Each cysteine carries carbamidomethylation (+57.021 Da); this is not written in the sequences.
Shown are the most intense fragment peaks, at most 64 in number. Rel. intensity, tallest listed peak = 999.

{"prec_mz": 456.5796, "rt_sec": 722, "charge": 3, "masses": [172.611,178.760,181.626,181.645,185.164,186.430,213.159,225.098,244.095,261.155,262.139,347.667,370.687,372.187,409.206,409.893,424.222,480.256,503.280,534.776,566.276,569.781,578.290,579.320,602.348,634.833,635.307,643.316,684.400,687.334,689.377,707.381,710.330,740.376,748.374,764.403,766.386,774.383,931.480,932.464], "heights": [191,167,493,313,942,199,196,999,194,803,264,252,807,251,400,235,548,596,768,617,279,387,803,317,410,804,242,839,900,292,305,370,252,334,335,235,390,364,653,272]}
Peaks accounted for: 261.16 (y2), 503.28 (y4), 602.35 (y5), 689.38 (y6), 931.48 (y8), 534.78 (y9(2+)), 578.29 (y10(2+)), 634.83 (y11(2+)), 213.16 (b2), 766.39 (b7), 372.19 (y3-H2O), 569.78 (y10-NH3(2+)), 748.37 (b7-H2O), 424.22 (b8-H2O(2+)), 185.16 (a2), 225.10 (int. SH)
Candidate sequences:
#1 VLSHNQSVLENK [99%]
Modifications: none; Mass error: -2.6 ppm; Explained intensity: 51%; Organism: Saccharomyces cerevisiae

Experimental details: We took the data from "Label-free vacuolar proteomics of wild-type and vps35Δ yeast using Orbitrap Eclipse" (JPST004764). Sample organism: Saccharomyces cerevisiae. Sample conditions: strain: BY4741; material: isolated vacuoles; genotype: vps35 deletion; time: stationary phase. Digestion was done with trypsin. Instrument: Orbitrap Eclipse; fragmentation: HCD.